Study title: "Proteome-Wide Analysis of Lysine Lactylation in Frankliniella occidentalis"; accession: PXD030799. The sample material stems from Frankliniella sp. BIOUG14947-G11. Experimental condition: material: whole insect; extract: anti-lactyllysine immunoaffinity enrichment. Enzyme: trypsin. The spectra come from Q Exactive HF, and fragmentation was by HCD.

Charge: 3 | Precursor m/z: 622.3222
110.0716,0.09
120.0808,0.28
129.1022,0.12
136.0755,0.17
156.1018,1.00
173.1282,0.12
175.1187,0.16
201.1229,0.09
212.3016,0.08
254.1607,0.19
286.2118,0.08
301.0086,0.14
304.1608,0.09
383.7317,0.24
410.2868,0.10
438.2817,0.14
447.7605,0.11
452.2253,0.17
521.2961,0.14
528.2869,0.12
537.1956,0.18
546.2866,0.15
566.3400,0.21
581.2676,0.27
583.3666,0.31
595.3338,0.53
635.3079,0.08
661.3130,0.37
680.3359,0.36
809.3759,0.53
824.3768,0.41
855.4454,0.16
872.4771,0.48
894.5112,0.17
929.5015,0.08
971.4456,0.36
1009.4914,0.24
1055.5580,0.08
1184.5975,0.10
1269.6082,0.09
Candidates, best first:
1. RPAIQK[+72.0211]QFYDIEER	90%
Mods: lactylation on K6; Chemical formula: C83H129N23O26; Precursor error: -1.7 ppm; Matched intensity: 37%; Bonds covered: 10 of 13; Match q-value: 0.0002; Residues whose order the peaks leave open: R1-P2, A3-I4, I11-E12
Peak annotations: 120.0808 F immonium | 136.0755 Y immonium | 175.1187 y1 | 254.1607 b2 | 304.1608 y2 | 383.7317 b6^2 | 410.2868 a4 | 438.2817 b4 | 447.7605 b7^2 | 521.2961 b8^2 | 546.2866 y4 | 566.3400 b5 | 661.3130 y5 | 824.3768 y6 | 894.5112 b7 | 971.4456 y7